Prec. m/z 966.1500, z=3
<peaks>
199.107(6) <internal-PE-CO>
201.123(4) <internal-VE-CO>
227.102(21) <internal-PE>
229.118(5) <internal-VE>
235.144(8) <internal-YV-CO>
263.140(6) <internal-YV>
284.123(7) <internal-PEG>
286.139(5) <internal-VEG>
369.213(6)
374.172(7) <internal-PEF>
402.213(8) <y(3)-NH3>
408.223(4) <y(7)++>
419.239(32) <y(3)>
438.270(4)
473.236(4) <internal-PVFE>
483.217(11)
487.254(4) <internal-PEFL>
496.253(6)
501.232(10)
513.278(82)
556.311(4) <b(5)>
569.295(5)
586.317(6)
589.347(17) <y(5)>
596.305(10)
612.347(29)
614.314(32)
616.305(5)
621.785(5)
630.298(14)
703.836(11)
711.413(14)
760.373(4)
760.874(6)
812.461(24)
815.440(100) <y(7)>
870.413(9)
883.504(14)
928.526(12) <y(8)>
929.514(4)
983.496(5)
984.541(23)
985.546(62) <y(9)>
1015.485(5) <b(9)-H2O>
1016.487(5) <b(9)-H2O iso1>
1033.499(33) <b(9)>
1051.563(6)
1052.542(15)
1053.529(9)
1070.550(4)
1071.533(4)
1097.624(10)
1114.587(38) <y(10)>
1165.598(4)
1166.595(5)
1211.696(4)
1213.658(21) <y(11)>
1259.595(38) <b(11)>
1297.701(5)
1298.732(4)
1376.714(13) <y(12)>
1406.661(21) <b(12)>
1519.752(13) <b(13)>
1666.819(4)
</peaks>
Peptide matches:
- VPYPVFESNPEFLYVEGLPEGIPFR isolated at M+1 (90%)
Modifications: none
Molecular formula: C140H199N29O38
Monoisotopic mass: 2894.4531 Da
Bonds covered: 12 of 24
Protein: General transcription factor II-I (GTF2I, P78347)
Residues: 595-619
Organism: Homo sapiens
Neutral mass: 2895.428 Da (M+1 peak)
Order not shown by the fragments: V1-V5, F6-N9, P10-E11, P19-E20, G21-I22, P23-R25

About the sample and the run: In terms of species, the sample is from Homo sapiens. The sample: strain: OVISE; material: cultured cells; genotype: ARID1A mutant with tet-inducible wild-type ARID1A; treatment: vehicle (DMSO); time: 96 h; medium: RPMI 1640 with 10% fetal calf serum. Digestion: trypsin. Fragmentation: HCD.